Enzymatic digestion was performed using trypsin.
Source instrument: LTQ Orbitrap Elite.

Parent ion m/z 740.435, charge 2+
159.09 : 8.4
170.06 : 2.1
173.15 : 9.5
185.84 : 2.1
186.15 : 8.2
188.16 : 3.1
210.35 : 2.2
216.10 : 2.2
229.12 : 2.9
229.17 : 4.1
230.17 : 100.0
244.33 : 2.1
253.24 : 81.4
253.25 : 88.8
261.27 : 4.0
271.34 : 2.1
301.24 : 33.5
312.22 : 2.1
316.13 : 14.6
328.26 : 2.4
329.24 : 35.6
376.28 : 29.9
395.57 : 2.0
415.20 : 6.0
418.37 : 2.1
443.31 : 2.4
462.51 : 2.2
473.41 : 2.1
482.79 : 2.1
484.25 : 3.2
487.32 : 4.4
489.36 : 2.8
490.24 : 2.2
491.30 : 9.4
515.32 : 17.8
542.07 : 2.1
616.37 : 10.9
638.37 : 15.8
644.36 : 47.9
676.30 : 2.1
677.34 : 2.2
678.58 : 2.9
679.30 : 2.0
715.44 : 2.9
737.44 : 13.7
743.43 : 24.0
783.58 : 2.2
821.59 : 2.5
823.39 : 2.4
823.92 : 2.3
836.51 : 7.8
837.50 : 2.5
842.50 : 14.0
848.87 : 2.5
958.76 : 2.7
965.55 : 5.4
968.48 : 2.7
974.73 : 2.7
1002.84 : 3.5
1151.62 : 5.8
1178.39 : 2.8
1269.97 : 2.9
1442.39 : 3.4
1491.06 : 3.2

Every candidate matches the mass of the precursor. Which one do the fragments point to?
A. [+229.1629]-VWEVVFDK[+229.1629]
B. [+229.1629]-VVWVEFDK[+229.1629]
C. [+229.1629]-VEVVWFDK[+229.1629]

Pick A, [+229.1629]-VWEVVFDK[+229.1629]. Series b and y, matched ions: 12 for A, 6 for B and 6 for C.

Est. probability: 99%
Assignments:
- imm W, 159.09
- internal-EV, 229.12
- intact tag, 230.17
- a1, 301.24
- internal-WE, 316.13
- b1, 329.24
- y1, 376.28
- internal-WEV, 415.20
- a2, 487.32
- y2, 491.30
- b2, 515.32
- a3, 616.37
- y3, 638.37
- b3, 644.36
- a4, 715.44
- y4, 737.44
- b4, 743.43
- y5, 836.51
- b5, 842.50
- y6, 965.55
- y7, 1151.62